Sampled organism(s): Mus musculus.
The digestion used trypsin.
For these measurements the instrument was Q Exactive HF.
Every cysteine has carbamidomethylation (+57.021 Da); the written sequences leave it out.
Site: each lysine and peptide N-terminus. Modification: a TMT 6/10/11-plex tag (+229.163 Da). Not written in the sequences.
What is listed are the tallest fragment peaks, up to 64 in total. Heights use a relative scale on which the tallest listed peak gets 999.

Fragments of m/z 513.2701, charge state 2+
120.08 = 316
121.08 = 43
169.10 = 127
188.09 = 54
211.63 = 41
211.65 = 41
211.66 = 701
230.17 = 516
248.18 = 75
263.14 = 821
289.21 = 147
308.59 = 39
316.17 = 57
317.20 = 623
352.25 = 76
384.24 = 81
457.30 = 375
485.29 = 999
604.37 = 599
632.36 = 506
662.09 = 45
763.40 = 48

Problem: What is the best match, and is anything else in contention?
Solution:
- SPAFMPF (0.90)

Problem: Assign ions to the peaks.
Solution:
  263.14 y2
  317.20 b1
  485.29 b3
  632.36 b4
  763.40 b5
  289.21 a1
  457.30 a3
  604.37 a4
  169.10 PA internal
  316.17 PAF internal
  120.08 immonium F
  230.17 tag ion